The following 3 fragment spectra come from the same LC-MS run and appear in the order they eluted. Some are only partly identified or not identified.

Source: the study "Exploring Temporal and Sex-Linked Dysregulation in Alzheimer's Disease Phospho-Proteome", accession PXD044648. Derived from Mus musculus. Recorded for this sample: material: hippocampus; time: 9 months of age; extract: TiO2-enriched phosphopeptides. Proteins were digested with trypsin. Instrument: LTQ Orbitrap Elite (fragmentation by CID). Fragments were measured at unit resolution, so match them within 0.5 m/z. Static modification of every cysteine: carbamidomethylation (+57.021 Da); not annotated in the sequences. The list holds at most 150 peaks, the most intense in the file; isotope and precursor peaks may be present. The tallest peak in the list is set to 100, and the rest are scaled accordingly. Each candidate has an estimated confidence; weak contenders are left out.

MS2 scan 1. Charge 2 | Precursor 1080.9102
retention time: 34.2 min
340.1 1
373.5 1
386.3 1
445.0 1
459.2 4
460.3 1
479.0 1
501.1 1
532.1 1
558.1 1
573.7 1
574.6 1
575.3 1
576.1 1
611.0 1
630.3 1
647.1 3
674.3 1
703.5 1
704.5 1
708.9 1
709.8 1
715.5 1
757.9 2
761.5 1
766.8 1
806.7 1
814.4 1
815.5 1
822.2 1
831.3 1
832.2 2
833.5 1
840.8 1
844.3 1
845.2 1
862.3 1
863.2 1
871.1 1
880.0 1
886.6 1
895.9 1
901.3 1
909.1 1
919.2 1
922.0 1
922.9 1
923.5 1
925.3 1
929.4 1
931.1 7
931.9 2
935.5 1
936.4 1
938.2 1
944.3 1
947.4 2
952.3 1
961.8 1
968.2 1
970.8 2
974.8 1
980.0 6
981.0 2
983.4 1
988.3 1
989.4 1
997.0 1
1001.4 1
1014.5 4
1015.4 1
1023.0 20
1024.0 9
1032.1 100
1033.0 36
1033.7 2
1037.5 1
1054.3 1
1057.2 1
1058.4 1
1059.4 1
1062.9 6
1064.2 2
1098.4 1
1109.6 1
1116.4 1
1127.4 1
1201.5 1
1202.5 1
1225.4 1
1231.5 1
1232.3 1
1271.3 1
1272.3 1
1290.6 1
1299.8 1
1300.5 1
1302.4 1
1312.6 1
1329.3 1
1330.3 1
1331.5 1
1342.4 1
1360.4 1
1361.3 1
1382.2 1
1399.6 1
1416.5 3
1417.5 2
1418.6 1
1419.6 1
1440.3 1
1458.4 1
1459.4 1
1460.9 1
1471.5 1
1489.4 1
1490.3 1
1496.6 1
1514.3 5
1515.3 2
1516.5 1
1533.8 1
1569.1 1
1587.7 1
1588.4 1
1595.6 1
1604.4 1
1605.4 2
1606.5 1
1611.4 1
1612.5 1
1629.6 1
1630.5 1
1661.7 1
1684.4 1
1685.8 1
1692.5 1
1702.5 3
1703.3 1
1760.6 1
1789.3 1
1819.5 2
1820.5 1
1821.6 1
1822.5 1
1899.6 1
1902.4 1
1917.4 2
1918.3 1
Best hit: no confident match
Measured neutral mass: 2159.806 Da

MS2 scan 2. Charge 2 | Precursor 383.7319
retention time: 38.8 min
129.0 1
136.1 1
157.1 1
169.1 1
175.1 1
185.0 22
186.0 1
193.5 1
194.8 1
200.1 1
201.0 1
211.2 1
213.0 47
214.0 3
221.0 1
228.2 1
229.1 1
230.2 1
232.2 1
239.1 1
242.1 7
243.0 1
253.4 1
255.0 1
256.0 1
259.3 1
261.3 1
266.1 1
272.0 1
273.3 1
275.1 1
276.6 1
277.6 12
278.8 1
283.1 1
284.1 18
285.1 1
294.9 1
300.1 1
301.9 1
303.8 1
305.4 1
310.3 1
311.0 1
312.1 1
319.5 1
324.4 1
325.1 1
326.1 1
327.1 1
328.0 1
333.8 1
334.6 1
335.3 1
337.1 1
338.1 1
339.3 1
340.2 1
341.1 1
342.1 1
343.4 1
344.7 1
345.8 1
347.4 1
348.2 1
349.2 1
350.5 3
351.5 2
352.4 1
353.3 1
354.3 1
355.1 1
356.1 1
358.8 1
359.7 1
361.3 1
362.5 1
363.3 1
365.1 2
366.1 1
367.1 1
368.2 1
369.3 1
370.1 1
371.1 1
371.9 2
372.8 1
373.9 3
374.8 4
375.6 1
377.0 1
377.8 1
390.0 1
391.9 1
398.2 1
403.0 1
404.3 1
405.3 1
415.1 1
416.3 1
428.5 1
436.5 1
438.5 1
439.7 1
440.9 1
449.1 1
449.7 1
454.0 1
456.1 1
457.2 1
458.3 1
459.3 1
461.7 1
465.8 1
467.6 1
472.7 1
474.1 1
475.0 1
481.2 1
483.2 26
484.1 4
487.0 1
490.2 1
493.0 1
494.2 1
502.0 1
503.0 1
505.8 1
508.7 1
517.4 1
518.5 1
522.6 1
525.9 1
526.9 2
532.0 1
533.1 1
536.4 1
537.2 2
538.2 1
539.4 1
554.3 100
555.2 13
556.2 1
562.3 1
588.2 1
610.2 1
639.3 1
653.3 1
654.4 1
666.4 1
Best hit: IVAPPGGR (favoured)
Measured neutral mass: 765.449 Da
Peak assignments: [(185.0, "a2"), (213.0, "b2"), (242.1, "y5^2+"), (277.6, "y6^2+"), (284.1, "b3"), (374.8, "p-18^2+"), (483.2, "y5"), (484.1, "y5 isotope"), (554.3, "y6"), (555.2, "y6 isotope")]

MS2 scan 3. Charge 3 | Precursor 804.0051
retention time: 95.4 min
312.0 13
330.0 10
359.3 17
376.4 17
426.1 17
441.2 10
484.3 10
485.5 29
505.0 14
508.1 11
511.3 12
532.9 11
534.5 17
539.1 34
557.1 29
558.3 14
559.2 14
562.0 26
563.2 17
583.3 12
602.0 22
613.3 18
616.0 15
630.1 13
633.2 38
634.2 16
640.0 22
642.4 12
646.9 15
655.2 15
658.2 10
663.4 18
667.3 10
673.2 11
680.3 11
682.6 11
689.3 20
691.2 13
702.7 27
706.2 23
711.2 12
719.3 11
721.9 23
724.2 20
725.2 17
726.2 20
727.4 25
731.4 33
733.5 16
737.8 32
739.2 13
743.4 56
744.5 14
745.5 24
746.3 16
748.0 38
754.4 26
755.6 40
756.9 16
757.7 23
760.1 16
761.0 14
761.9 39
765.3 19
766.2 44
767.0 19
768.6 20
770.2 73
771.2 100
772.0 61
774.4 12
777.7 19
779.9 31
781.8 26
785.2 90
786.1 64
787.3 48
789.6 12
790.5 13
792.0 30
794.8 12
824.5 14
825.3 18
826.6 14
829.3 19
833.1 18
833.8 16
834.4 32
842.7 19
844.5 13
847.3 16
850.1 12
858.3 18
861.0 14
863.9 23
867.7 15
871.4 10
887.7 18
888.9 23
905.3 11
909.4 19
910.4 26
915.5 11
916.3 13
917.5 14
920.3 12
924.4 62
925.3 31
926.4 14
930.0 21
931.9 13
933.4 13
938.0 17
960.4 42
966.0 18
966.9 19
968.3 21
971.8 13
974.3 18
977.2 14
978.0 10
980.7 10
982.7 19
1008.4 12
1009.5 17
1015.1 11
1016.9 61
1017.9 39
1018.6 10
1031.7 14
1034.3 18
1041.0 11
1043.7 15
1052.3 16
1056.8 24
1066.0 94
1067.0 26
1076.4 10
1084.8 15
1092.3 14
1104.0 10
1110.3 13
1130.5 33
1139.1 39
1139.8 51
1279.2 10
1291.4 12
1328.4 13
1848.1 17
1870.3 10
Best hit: unassigned
Measured neutral mass: 2408.993 Da